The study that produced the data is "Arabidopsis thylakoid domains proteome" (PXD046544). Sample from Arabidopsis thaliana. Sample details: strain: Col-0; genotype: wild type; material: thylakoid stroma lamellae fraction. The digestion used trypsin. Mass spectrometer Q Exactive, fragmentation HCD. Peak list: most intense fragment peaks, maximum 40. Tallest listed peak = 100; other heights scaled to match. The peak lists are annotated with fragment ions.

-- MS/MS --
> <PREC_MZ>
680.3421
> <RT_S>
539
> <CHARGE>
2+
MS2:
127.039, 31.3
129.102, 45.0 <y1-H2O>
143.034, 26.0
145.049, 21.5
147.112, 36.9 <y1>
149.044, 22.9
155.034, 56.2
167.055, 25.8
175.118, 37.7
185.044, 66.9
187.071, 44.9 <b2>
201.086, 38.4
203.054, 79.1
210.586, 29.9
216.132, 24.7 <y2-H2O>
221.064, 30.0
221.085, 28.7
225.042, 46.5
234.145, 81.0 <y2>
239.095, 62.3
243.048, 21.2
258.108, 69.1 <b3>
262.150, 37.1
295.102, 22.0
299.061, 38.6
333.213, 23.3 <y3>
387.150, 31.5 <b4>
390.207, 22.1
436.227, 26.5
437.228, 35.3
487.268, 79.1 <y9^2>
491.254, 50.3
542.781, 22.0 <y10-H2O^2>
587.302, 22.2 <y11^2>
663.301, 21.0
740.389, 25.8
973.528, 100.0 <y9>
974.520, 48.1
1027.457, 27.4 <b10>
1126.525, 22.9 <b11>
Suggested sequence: GEAEPNKDSVVSK
P(correct): 99%
Modifications: none | Share of listed intensity explained: 40% | Backbone bonds with an ion: 6 of 12 | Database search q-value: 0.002 | Neutral mass: 1358.670 Da